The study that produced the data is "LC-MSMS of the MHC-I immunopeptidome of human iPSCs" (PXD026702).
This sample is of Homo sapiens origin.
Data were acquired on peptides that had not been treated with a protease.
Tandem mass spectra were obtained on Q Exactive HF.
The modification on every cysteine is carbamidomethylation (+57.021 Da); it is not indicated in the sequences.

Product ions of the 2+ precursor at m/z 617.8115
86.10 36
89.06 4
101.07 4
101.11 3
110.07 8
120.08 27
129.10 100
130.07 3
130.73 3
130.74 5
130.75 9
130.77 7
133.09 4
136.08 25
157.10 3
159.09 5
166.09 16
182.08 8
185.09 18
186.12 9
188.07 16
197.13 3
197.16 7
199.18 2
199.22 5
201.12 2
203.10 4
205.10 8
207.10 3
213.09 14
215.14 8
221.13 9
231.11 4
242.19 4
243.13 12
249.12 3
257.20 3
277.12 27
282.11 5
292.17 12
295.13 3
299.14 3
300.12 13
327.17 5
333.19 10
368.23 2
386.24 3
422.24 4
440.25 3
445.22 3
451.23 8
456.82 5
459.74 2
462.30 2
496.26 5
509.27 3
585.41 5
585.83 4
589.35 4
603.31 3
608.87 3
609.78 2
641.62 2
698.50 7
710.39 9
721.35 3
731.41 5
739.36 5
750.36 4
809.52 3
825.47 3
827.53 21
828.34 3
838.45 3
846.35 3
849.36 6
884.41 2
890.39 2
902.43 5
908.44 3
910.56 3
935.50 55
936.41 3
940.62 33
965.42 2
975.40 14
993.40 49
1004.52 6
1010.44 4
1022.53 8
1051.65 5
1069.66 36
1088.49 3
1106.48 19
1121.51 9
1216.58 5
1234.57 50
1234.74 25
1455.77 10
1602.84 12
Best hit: DPSPQTIYKW
Assignment confidence: firm, 99%
Modifications: none; Chemical formula: C58H83N13O17; Theoretical neutral mass: 1233.6030 Da; Explained intensity: 26%; Protein: Eukaryotic translation initiation factor 4 gamma 2 (EIF4G2, P78344); Residues: 744-753; Protein's organism: Homo sapiens; Measured neutral mass: 1233.608 Da; Residues whose order the peaks leave open: D1-P2, T6-I7
Fragment matches:
Imm-L/I	86.10
Imm-Q	101.07
Imm-K	101.11
Imm-Y	136.08
Imm-W	159.09
a2	185.09
y1	205.10
b2	213.09
b3-H2O	282.11
b3	300.12
int(PQT)	327.17
y2	333.19
int(PQTI)	440.25
y7-NH3 2+	459.74
y3	496.26
int(PQTIY)	603.31
y5	710.39
b7-H2O	721.35
int(PQTIYK)	731.41
b7	739.36
y6	838.45
b8-H2O	884.41
b8	902.43
y7	935.50
y8-H2O	1004.52
y8	1022.53
Another precursor seems to contribute: KKKTVIEIEF (2+), giving y1 166.09, b2 257.20, y2 295.13, b5 585.41, b6 698.50, b7 827.53, b8 940.62, b9 1069.66